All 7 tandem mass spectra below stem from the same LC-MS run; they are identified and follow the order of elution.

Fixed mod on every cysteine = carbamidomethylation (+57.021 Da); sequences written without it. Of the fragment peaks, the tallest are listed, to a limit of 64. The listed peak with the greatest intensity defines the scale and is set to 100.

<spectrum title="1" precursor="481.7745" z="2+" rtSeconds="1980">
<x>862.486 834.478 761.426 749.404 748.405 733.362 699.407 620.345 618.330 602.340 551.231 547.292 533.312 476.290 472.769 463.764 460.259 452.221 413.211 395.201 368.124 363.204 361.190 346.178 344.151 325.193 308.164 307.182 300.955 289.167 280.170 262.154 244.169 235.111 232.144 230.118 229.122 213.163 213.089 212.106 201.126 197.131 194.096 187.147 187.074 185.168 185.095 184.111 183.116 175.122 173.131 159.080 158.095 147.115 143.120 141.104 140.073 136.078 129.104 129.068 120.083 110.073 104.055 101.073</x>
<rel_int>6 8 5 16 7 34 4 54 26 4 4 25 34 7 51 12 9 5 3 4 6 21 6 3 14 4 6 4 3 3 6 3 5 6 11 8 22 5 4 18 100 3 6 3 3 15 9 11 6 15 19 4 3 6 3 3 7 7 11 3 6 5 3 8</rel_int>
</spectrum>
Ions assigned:
101.07: a1
158.10: y1-NH3
175.12: y1
212.11: b2-H2O
213.09: b2-NH3
230.12: b2
262.15: y2
325.19: b3-H2O
346.18: y3-NH3
363.20: y3
413.21: b4-NH3
472.77: prec-H2O 2+
476.29: y4
533.31: y5
602.34: y6-H2O
620.35: y6
834.48: y8
Matches:
1. QTLSGITSR: 99%
Formula: C39H71N13O15; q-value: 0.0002
Apparently also in the isolation window: DLDASVEGR/2 at m/z 481.24, with b2 229.12, y2 232.14, b3 344.15, y3 361.19, y4 460.26, y5 547.29, y6 618.33, y7 733.36

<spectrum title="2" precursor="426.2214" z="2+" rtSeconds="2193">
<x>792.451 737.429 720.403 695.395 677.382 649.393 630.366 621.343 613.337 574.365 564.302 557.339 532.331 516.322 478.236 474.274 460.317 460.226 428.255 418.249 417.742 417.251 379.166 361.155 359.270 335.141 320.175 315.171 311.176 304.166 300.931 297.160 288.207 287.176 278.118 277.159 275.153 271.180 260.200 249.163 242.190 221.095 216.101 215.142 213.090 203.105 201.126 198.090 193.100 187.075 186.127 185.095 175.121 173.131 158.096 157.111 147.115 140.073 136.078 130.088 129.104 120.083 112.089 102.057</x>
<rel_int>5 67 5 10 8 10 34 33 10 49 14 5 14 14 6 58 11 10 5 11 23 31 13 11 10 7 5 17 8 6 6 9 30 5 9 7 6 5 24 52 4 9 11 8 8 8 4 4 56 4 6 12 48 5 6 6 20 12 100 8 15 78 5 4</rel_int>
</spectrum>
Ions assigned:
102.06: a1
112.09: imm(R-NH3)
120.08: imm(F)
157.11: y1-H2O
158.10: y1-NH3
175.12: y1
203.11: a2
213.09: b2-H2O
271.18: y2-NH3
288.21: y2
311.18: y5 2+
417.25: y3
474.27: y4
621.34: y5
Matches:
1. ETFGEIR: 99%
Formula: C37H58N10O13; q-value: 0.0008; Protein match: Aspartate carbamoyltransferase (pyrB, A0A1D2LD53); Species: Brochothrix thermosphacta
Apparently also in the isolation window: IYNTVLK/2 at m/z 425.76, with y1 147.12, y2 260.20, b2 277.16, y3 359.27, y4 460.32, y5 574.37, y6 737.43

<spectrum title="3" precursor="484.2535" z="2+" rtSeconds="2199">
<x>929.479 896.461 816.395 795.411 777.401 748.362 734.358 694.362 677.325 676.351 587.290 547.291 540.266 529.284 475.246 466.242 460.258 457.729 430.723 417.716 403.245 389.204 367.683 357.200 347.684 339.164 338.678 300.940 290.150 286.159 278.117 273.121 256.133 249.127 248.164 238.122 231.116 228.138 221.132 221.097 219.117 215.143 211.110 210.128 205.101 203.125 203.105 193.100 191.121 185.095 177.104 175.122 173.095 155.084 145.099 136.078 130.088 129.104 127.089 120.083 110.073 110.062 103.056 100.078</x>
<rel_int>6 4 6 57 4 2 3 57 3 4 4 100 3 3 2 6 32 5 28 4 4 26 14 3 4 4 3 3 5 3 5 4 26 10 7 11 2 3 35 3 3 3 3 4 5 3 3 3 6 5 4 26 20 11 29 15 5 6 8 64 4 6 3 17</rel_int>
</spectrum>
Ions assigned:
120.08: imm(F)
145.10: a2
155.08: b2-H2O
173.10: b2
175.12: y1
185.10: int TT-H2O
203.11: int TT
221.13: int TF-CO
231.12: int TF-H2O
249.13: int TF
256.13: b3-H2O
273.12: y2-NH3
290.15: y2
338.68: y6-H2O 2+
347.68: y6 2+
389.20: y7-H2O 2+
460.26: y4
475.25: prec-H2O 2+
529.28: y5-H2O
547.29: y5
676.35: y6-H2O
694.36: y6
777.40: y7-H2O
795.41: y7
896.46: y8
Matches:
1. ATTFSGLDR: 99%
Formula: C41H66N12O15; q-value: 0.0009

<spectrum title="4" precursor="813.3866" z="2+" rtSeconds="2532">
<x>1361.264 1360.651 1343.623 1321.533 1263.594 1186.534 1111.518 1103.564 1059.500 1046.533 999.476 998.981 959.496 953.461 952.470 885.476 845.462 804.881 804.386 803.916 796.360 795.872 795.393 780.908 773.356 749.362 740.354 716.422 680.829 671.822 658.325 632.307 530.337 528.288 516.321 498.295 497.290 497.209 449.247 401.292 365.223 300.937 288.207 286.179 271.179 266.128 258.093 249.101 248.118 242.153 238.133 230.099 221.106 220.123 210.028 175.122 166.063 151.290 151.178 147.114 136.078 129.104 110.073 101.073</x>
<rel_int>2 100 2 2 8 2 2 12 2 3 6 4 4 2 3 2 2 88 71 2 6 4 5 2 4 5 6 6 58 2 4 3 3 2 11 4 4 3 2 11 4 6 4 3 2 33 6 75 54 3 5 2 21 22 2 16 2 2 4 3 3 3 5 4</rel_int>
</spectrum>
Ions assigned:
101.07: a1
110.07: imm(H)
175.12: y1
230.10: int PC-CO
238.13: a2
248.12: b2-H2O
249.10: b2-NH3
258.09: int PC
266.13: b2
271.18: y2-NH3
288.21: y2
401.29: y3
530.34: y4
632.31: y10 2+
671.82: y11-H2O 2+
680.83: y11 2+
716.42: y5
740.35: y12-H2O 2+
749.36: y12 2+
804.39: prec-H2O 2+
804.88: prec-NH3 2+
845.46: y6
1046.53: y8
1103.56: y9
1263.59: y10
1343.62: y11-NH3
1360.65: y11
Matches:
1. QHPCGSNEWEIIR: 99%
Formula: C69H104N22O22S; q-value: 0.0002; Protein match: DUF951 domain-containing protein (BTBSAS_60085, A0A291BXQ3); Species: Brochothrix thermosphacta

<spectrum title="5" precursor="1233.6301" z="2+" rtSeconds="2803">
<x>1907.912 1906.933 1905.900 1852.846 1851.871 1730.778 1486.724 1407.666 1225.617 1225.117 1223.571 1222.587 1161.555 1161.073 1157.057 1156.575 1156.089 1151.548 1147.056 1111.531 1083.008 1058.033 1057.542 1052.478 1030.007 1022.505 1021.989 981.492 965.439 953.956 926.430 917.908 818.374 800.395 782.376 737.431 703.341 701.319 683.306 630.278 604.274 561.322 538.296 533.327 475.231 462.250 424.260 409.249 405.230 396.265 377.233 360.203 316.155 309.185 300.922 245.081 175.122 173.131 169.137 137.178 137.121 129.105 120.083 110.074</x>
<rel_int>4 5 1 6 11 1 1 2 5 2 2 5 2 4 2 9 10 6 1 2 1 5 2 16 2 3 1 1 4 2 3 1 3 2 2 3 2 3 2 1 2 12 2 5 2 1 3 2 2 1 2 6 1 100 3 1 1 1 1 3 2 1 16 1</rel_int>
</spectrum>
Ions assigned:
110.07: imm(H)
129.11: a2
396.27: a5
409.25: y3
424.26: b5
533.33: a6
538.30: y4
561.32: b6
737.43: y6
981.49: y8
1021.99: y17 2+
1147.06: y20-NH3 2+
1151.55: b21-H2O 2+
1225.12: prec-NH3 2+
1225.62: prec-NH3 2+ isotope
1905.90: y16
Matches:
1. GVPVAHPENLENLDEDAKEYVK: 90%
Formula: C108H168N28O38; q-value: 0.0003; Protein match: Alpha/beta hydrolase (BTBSAS_10145, A0A1D2K034); Species: Brochothrix thermosphacta

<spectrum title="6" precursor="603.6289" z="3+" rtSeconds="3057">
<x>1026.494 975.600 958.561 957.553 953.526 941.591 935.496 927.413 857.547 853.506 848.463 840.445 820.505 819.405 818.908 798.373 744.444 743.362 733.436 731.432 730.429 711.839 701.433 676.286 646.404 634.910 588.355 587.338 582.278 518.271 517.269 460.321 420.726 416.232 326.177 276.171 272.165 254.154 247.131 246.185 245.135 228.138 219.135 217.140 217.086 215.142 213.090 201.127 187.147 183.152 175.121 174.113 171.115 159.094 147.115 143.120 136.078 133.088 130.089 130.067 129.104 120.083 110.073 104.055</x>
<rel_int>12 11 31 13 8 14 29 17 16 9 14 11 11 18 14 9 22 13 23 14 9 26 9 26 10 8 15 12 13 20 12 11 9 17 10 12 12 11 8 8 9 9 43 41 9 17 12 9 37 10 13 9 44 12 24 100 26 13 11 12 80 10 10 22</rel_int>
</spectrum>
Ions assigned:
104.06: imm(M)
129.10: y1-H2O
130.09: y1-NH3
147.12: y1
159.09: imm(W)
246.19: y2
460.32: y4
646.40: y5
676.29: b5
733.44: y6
848.46: y7
935.50: y8
Matches:
1. MKDWDPTSDSWTLVK: 99%
Formula: C81H121N19O26S; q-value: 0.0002; Protein match: Peptide ABC transporter substrate-binding protein (BTBSAS_40076, A0A1D2L3X5); Species: Brochothrix thermosphacta
Apparently also in the isolation window: GITISTAHVEYETETR/3 at m/z 602.98, with b2 171.12, y1 175.12, b3 272.17, y2 276.17, y6 798.37, y7 927.41, y8 1026.49

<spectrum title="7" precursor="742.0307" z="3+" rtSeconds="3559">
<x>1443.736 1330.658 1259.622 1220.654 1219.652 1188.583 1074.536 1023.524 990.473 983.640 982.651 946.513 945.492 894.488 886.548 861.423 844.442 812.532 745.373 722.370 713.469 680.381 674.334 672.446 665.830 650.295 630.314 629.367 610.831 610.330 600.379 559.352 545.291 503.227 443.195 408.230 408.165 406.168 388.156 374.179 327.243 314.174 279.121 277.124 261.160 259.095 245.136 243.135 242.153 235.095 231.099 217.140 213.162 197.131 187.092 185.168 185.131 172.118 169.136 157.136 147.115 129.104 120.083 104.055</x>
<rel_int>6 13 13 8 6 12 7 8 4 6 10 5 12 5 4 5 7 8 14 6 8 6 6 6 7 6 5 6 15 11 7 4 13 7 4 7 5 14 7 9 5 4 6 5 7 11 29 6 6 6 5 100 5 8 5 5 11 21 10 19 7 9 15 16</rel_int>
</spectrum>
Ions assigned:
104.06: imm(M)
120.08: imm(F)
129.10: y1-H2O
147.12: y1
157.14: int LA-CO
185.13: int LA
217.14: a2
231.10: int ET
243.14: int IE
245.14: b2
259.10: int EE
261.16: y2
277.12: int EF
279.12: int FM
374.18: b3
388.16: int EEF-H2O
406.17: int EEF
408.17: int EFM
408.23: y3
503.23: b4
545.29: y4
630.31: y11 2+
650.30: b5
665.83: y12 2+
674.33: y5
722.37: y13 2+
745.37: y6
844.44: y7
861.42: y15 2+
945.49: y8
990.47: y17 2+
1074.54: y9
1188.58: y10
1259.62: y11
1330.66: y12
1443.74: y13
Matches:
1. MIEEFMLAANETVAEHFNK: 99%
Formula: C98H150N24O31S2; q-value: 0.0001; Protein match: Ribonuclease R (rnr, A0A1D2JW07); Species: Brochothrix thermosphacta

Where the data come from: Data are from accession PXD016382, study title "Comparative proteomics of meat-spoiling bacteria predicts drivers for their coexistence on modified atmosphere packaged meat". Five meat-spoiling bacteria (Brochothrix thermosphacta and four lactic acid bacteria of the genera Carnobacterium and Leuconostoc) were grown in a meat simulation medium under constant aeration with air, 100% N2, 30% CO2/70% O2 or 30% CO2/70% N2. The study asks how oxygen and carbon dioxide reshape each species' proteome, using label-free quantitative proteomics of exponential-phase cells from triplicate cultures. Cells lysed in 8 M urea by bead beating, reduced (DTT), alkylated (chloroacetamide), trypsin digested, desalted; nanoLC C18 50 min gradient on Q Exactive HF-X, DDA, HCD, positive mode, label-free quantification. Experimental condition: material: bacterial cells; medium: meat simulation medium; time: exponential growth phase. Digestion was done with trypsin. Spectra were acquired by HCD fragmentation; the instrument was Q Exactive HF-X.